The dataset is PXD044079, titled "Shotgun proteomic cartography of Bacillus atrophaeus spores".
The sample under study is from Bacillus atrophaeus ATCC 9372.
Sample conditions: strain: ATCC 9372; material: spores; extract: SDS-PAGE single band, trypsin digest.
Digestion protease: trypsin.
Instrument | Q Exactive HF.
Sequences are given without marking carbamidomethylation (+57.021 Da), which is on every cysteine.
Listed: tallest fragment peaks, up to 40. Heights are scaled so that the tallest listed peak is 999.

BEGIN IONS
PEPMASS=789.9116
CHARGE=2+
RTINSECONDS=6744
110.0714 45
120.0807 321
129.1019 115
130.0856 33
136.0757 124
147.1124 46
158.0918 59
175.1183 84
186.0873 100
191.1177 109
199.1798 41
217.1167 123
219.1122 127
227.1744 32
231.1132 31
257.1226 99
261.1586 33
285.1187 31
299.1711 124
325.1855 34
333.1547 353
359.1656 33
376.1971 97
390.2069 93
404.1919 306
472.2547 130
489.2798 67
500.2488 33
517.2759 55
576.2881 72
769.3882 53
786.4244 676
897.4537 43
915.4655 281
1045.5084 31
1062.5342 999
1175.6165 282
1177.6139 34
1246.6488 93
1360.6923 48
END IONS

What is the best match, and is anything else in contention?
FANAIFEPLWTNR - high, 90%

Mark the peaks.
- imm F, 120.0807
- y1-NH3, 158.0918
- y1, 175.1183
- internal AN, 186.0873
- a2, 191.1177
- b2, 219.1122
- internal ANA, 257.1226
- internal IF, 261.1586
- internal NAI, 299.1711
- b3, 333.1547
- a4, 376.1971
- y3, 390.2069
- b4, 404.1919
- a5, 489.2798
- b5-NH3, 500.2488
- b5, 517.2759
- y4, 576.2881
- y6, 786.4244
- y7-H2O, 897.4537
- y7, 915.4655
- y8-NH3, 1045.5084
- y8, 1062.5342
- y9, 1175.6165
- y10, 1246.6488
- y11, 1360.6923

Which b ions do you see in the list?
b2, b3, b4 and b5.

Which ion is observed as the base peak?
At m/z 1062.5342 the ion is y8, which denotes the last 8 residues (FEPLWTNR), charge 1+.

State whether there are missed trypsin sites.
There are none.

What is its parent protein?
Glucose-6-phosphate 1-dehydrogenase (zwf, A0ABN3ZDJ3), residues 195 to 207.